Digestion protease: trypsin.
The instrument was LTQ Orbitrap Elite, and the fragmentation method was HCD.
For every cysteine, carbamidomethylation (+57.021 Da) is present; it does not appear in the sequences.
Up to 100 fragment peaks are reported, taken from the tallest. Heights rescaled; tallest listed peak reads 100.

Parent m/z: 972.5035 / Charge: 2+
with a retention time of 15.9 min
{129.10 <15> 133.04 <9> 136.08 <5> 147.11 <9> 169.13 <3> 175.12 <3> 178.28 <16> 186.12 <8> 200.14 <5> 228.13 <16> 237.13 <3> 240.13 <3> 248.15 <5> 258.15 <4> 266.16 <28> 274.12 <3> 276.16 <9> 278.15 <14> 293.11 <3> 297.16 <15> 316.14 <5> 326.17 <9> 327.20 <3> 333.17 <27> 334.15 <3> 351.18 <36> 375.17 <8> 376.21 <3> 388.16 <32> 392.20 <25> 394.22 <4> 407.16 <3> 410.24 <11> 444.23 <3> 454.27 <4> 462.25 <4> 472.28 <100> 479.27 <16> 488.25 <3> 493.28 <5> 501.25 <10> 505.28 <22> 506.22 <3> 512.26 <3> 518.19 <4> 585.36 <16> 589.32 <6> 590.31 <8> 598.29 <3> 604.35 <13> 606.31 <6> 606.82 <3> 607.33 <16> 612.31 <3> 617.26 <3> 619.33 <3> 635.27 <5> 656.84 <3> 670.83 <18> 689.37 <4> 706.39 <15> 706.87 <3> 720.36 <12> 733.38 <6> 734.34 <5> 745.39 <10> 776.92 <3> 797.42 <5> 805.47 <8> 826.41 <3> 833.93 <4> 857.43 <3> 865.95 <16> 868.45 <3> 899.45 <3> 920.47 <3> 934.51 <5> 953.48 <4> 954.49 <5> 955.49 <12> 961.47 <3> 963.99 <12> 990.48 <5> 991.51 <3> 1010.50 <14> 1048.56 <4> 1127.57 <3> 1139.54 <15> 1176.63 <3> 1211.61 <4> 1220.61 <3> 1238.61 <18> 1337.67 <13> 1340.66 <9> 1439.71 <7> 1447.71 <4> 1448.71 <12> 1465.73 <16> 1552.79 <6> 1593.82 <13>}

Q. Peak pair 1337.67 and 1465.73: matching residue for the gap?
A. Gap 128.06: glutamine (Q), residue mass 128.06.

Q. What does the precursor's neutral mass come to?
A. The value is 1942.992 Da, the product of (m/z − 1.00728) and 2.

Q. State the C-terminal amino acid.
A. Lysine, symbol K.

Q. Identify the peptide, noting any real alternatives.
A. {"NVHKQVVEGGYEVLNMK": "99%"}

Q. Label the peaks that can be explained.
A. y1 +K 147.11; y2 +M 278.15; y3 +N 392.20; y4 +L 505.28; y5 +V 604.35; y6 +E 733.38; y8 +GY 953.48; y9 +G 1010.50; y10 +E 1139.54; y11 +V 1238.61; y12 +V 1337.67; y13 +Q 1465.73; y14 +K 1593.82; y14^2+ 797.42; y15^2+ +H 865.95; b3 +NVH 351.18; b4 +K 479.27; b5 +Q 607.33; b6 +V 706.39; b7 +V 805.47; b8 +E 934.51; b10 +GG 1048.56; b11 +Y 1211.61; b11^2+ 606.31; b12 +E 1340.66; b12^2+ 670.83; b13 +V 1439.71; b13^2+ 720.36; b14 +L 1552.79; b14^2+ 776.92; b15^2+ +N 833.93; b16^2+ +M 899.45; y1-H2O 129.10; y3-NH3 375.17; y4-NH3 488.25; y11-H2O 1220.61; y13-H2O 1447.71; y13-NH3 1448.71; y15-NH3^2+ 857.43; b3-H2O 333.17; b3-NH3 334.15; b4-NH3 462.25; b5-H2O 589.32; b5-NH3 590.31; b6-NH3 689.37; a2 186.12; precursor-NH3^2+ 963.99; internal QV-CO 200.14; internal QV 228.13; internal VH 237.13; internal HK 266.16; internal YE 293.11; internal QVV 327.20; internal HKQ 394.22; internal EGGY 407.16; internal VHKQ 493.28; Y immonium 136.08